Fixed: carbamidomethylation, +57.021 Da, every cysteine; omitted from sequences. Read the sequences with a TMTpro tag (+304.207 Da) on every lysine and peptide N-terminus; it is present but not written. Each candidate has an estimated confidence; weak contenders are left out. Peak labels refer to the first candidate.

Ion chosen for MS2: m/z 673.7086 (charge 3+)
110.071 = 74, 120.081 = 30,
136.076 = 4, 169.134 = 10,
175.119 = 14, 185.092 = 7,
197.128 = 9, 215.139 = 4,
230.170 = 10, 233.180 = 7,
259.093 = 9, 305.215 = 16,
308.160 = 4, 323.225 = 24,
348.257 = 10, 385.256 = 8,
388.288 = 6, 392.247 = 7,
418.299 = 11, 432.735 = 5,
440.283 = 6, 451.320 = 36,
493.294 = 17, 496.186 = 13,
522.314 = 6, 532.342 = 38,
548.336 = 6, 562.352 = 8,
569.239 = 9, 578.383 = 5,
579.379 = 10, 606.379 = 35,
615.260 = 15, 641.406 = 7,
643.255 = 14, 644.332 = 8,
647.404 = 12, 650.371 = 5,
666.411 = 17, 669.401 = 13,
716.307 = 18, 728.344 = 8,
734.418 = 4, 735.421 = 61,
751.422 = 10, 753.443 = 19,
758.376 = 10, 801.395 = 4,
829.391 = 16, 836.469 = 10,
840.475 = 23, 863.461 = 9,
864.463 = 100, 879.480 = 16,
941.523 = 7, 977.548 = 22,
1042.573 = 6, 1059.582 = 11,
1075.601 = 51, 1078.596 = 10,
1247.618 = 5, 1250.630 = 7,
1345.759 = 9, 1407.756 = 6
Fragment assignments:
| m/z | ion |
|---|---|
| 451.320 | y1+ |
| 579.379 | y2+ |
| 666.411 | y3+ |
| 753.443 | y4+ |
| 840.475 | y5+ |
| 941.523 | y6+ |
| 1042.573 | y7+ |
| 392.247 | b1+ |
| 493.294 | b2+ |
| 606.379 | b3+ |
| 735.421 | b4+ |
| 864.463 | b5+ |
| 977.548 | b6+ |
| 1078.596 | b7+ |
| 562.352 | y2-NH3+ |
| 578.383 | a3+ |
| 836.469 | a5+ |
| 305.215 | tag ion |
Candidate sequences:
1) STIEEITTSSSQK	very strong, 99%
Modifications: only the fixed ones; Molecular formula: C73[13C]14H149N17[15N]4O32; Calculated mass: 2018.1029 Da; Precursor error: +0.5 ppm; Matched intensity: 41%; Bond coverage: 12 of 12; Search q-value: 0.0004; Protein match: Alpha-internexin (Ina, P23565); Taxon: Rattus norvegicus; Observed mass: 2018.104 Da; Order taken from the database: none

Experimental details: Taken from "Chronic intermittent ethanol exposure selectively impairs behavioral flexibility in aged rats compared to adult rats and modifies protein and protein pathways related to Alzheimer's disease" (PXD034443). organism=Rattus norvegicus. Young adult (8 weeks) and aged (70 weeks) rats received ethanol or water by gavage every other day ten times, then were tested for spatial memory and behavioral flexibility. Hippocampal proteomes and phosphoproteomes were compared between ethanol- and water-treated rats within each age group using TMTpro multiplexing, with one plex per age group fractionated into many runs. Sample details: material: hippocampus; time: aged (70 weeks old at start); tmt mix: ethanol gavage and water gavage rats; fraction: 2. Digestion protease: trypsin. Mass spectrometer used: Q Exactive HF.